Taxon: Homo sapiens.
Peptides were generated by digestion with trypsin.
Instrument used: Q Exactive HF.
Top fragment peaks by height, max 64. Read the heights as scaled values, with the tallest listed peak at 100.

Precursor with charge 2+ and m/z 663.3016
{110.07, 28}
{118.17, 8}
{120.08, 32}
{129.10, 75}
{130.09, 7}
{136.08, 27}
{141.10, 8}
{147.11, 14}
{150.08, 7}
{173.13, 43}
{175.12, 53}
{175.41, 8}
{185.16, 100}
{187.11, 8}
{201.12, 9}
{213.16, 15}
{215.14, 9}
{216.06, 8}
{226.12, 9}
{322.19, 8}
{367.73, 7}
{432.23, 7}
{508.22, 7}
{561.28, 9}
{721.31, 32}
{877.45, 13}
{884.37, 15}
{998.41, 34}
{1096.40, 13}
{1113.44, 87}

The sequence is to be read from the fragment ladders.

The precursor is at m/z 663.3016, its charge is 2+, and its neutral mass is 1324.589 Da.

y series, reading in from the C-terminus, initial value water plus a proton (19.018):
y1 175.12: +156.10 = R
y3 432.23: +257.11 = a gap that may be A + W, or E + Q (this step gives no order)
y4 561.28: +129.05 = E
y5 721.31: +160.03 = C(+57.02)
y6 884.37: +163.06 = Y
y7 998.41: +114.04 = N
y8 1113.44: +115.03 = D
Difference between MH+ and the last y ion: 212.16 = a gap that may be L/I + V (this step gives no order)

From these steps alone: <212.16>DNYC[+57.0215]E<257.11>R.

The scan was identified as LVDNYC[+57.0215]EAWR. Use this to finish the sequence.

LV weighs 212.152, for the gap of 212.16.
AW weighs 257.116, for the gap of 257.11.
Its calculated mass is 1324.587 Da, and the precursor gives 1324.589.

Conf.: 0.99
Assigned peaks: immonium Y = 136.08; y1 = 175.12; a2 = 185.16; b2 = 213.16; y3 = 432.23; y4 = 561.28; y5 = 721.31; y6 = 884.37; y7 = 998.41; y8-NH3 = 1096.40; y8 = 1113.44